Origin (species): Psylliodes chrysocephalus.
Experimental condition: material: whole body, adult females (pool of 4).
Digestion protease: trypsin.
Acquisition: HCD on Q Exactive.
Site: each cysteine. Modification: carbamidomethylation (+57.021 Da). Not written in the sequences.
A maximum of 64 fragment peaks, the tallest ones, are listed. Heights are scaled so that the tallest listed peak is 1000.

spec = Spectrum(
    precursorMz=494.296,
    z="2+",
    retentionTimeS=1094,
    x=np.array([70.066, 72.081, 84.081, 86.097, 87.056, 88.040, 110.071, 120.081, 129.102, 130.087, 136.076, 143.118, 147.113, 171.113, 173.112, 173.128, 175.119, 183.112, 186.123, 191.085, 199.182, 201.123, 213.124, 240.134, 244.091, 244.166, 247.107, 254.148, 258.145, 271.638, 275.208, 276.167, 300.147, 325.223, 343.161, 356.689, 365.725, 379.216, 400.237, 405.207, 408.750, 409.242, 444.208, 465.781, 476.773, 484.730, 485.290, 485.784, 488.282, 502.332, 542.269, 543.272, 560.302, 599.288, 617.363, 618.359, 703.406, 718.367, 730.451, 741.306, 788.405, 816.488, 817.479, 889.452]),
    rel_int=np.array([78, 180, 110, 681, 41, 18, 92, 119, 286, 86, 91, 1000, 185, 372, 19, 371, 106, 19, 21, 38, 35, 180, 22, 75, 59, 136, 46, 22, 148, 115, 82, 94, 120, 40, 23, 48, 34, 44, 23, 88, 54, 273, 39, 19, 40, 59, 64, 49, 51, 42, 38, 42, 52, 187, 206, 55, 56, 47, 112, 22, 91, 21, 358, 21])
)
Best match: GLSIDQVKK (very high)
Modified residues: none | Chemical formula: C43H78N12O14 | Explained intensity: 69% | Cleavages seen: 7 of 8 | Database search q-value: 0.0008 | Precursor neutral mass: 986.577 Da
Ions assigned: 143.118 a2, 86.097 Imm-L/I, 171.113 b2, 173.128 internal LS-CO, 817.479 y7, 129.102 y1-H2O, 409.242 y7++, 617.363 y5, 147.113 y1, 72.081 Imm-V, 201.123 internal LS, 258.145 b3, 730.451 y6, 84.081 Imm-K-NH3, 130.087 y1-NH3, 275.208 y2, 240.134 b3-H2O, 485.290 parent-H2O++, 244.091 internal DQ, 485.784 parent-NH3++, 502.332 y4, 444.208 internal SIDQ, 365.725 y6++, 400.237 y7-H2O++, 343.161 internal DQV, 183.112 internal LS-H2O, 465.781 y8++, 88.040 Imm-D